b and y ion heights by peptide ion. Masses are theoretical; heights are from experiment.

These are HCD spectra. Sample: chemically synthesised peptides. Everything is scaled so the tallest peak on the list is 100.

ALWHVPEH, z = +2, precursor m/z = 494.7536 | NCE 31
MZ=156.077|INT=72 [y1]
MZ=185.128|INT=12 [b2]
MZ=285.119|INT=11 [y2]
MZ=309.653|INT=22 [y5²⁺]
MZ=382.172|INT=100 [y3]
MZ=402.693|INT=32 [y6²⁺]
MZ=459.235|INT=13 [y7²⁺]
MZ=481.241|INT=36 [y4]
MZ=508.267|INT=16 [b4]
MZ=607.335|INT=15 [b5]
MZ=618.299|INT=26 [y5]

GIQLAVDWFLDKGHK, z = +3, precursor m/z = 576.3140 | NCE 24
MZ=147.113|INT=5 [y1]
MZ=171.113|INT=31 [b2]
MZ=299.171|INT=38 [b3]
MZ=412.255|INT=8 [b4]
MZ=469.288|INT=4 [y4]
MZ=483.293|INT=5 [b5]
MZ=515.777|INT=7 [y8²⁺]
MZ=573.291|INT=19 [y9²⁺]
MZ=582.361|INT=1 [b6]
MZ=622.825|INT=28 [y10²⁺]
MZ=658.343|INT=66 [y11²⁺]
MZ=697.399|INT=2 [y6]
MZ=714.885|INT=96 [y12²⁺]
MZ=778.915|INT=100 [y13²⁺]
MZ=844.468|INT=2 [y7]
MZ=1030.536|INT=2 [b9]
MZ=1145.574|INT=1 [y9]

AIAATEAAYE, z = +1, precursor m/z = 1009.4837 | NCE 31
MZ=148.060|INT=5 [y1]
MZ=185.128|INT=40 [b2]
MZ=256.166|INT=100 [b3]
MZ=311.124|INT=50 [y2]
MZ=327.203|INT=62 [b4]
MZ=382.161|INT=12 [y3]
MZ=428.250|INT=36 [b5]
MZ=453.198|INT=7 [y4]
MZ=557.293|INT=69 [b6]
MZ=628.330|INT=89 [b7]
MZ=699.367|INT=35 [b8]
MZ=862.430|INT=4 [b9]

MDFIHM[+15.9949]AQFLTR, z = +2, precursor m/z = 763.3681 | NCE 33
MZ=175.119|INT=22 [y1]
MZ=247.075|INT=71 [b2]
MZ=276.167|INT=11 [y2]
MZ=389.251|INT=9 [y3]
MZ=394.143|INT=100 [b3]
MZ=495.712|INT=1 [b8²⁺]
MZ=507.227|INT=6 [b4]
MZ=510.258|INT=83 [y8²⁺]
MZ=536.319|INT=16 [y4]
MZ=566.800|INT=12 [y9²⁺]
MZ=640.334|INT=18 [y10²⁺]
MZ=644.286|INT=28 [b5]
MZ=664.378|INT=20 [y5]
MZ=697.848|INT=7 [y11²⁺]
MZ=735.415|INT=79 [y6]
MZ=791.321|INT=6 [b6]
MZ=862.359|INT=3 [b7]
MZ=882.450|INT=42 [y7]
MZ=990.417|INT=3 [b8]
MZ=1019.509|INT=46 [y8]
MZ=1132.593|INT=4 [y9]
MZ=1137.486|INT=2 [b9]
MZ=1250.570|INT=2 [b10]

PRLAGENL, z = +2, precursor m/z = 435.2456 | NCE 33
MZ=132.102|INT=29 [y1]
MZ=219.645|INT=2 [b4²⁺]
MZ=246.145|INT=9 [y2]
MZ=248.156|INT=4 [b5²⁺]
MZ=254.161|INT=25 [b2]
MZ=312.677|INT=20 [b6²⁺]
MZ=367.245|INT=8 [b3]
MZ=369.698|INT=8 [b7²⁺]
MZ=438.282|INT=27 [b4]
MZ=495.304|INT=44 [b5]
MZ=624.346|INT=100 [b6]
MZ=738.389|INT=70 [b7]
MZ=772.431|INT=2 [y7]

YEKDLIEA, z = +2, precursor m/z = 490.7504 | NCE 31
MZ=219.098|INT=17 [y2]
MZ=293.113|INT=19 [b2]
MZ=325.163|INT=4 [b5²⁺]
MZ=421.208|INT=8 [b3]
MZ=536.235|INT=44 [b4]
MZ=649.319|INT=100 [b5]
MZ=688.388|INT=27 [y6]
MZ=762.403|INT=46 [b6]
MZ=817.430|INT=10 [y7]
MZ=891.446|INT=6 [b7]

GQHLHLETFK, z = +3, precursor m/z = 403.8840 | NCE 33
MZ=147.113|INT=100 [y1]
MZ=186.087|INT=34 [b2]
MZ=287.148|INT=23 [b5²⁺]
MZ=294.181|INT=62 [y2]
MZ=319.181|INT=5 [y5²⁺]
MZ=323.146|INT=33 [b3]
MZ=343.690|INT=19 [b6²⁺]
MZ=387.711|INT=42 [y6²⁺]
MZ=395.229|INT=60 [y3]
MZ=408.212|INT=24 [b7²⁺]
MZ=436.230|INT=27 [b4]
MZ=444.253|INT=16 [y7²⁺]
MZ=458.735|INT=11 [b8²⁺]
MZ=512.782|INT=30 [y8²⁺]
MZ=524.271|INT=55 [y4]
MZ=532.270|INT=2 [b9²⁺]
MZ=573.289|INT=30 [b5]
MZ=637.356|INT=45 [y5]
MZ=686.373|INT=7 [b6]
MZ=774.414|INT=36 [y6]
MZ=815.416|INT=6 [b7]
MZ=887.499|INT=10 [y7]
MZ=916.464|INT=3 [b8]

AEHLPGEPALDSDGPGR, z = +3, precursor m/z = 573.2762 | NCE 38
MZ=175.119|INT=9 [y1]
MZ=232.140|INT=1 [y2]
MZ=329.193|INT=7 [y3]
MZ=338.146|INT=66 [b3]
MZ=367.677|INT=4 [b7²⁺]
MZ=386.215|INT=100 [y4]
MZ=416.203|INT=12 [b8²⁺]
MZ=451.230|INT=45 [b4]
MZ=451.722|INT=2 [b9²⁺]
MZ=492.741|INT=3 [y10²⁺]
MZ=501.242|INT=11 [y5]
MZ=548.283|INT=4 [b5]
MZ=588.274|INT=41 [y6]
MZ=605.304|INT=6 [b6]
MZ=703.301|INT=49 [y7]
MZ=734.347|INT=27 [b7]
MZ=816.385|INT=23 [y8]
MZ=887.422|INT=12 [y9]
MZ=902.437|INT=9 [b9]
MZ=984.474|INT=4 [y10]

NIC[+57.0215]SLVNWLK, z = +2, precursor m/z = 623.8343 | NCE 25
MZ=147.113|INT=5 [y1]
MZ=228.134|INT=36 [b2]
MZ=260.197|INT=4 [y2]
MZ=388.165|INT=13 [b3]
MZ=446.276|INT=4 [y3]
MZ=475.197|INT=2 [b4]
MZ=510.271|INT=19 [y8²⁺]
MZ=560.319|INT=12 [y4]
MZ=566.813|INT=7 [y9²⁺]
MZ=588.281|INT=2 [b5]
MZ=659.388|INT=15 [y5]
MZ=687.349|INT=2 [b6]
MZ=772.472|INT=9 [y6]
MZ=859.504|INT=32 [y7]
MZ=987.472|INT=1 [b8]
MZ=1019.534|INT=100 [y8]

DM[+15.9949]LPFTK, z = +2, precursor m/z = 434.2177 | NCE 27
MZ=147.113|INT=14 [y1]
MZ=246.644|INT=1 [y4²⁺]
MZ=248.160|INT=25 [y2]
MZ=263.070|INT=75 [b2]
MZ=376.154|INT=9 [b3]
MZ=376.704|INT=3 [y6²⁺]
MZ=395.229|INT=12 [y3]
MZ=492.282|INT=100 [y4]
MZ=605.366|INT=70 [y5]

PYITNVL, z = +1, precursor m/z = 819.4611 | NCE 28
MZ=261.123|INT=14 [b2]
MZ=374.207|INT=49 [b3]
MZ=446.261|INT=14 [y4]
MZ=475.255|INT=24 [b4]
MZ=589.298|INT=36 [b5]
MZ=688.366|INT=100 [b6]

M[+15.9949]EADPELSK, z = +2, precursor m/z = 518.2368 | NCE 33
MZ=147.113|INT=9 [y1]
MZ=234.145|INT=24 [y2]
MZ=277.085|INT=20 [b2]
MZ=287.166|INT=3 [y5²⁺]
MZ=347.229|INT=20 [y3]
MZ=348.122|INT=10 [b3]
MZ=463.149|INT=10 [b4]
MZ=476.271|INT=7 [y4]
MZ=573.324|INT=100 [y5]
MZ=688.351|INT=25 [y6]
MZ=689.245|INT=4 [b6]
MZ=759.388|INT=42 [y7]
MZ=888.431|INT=15 [y8]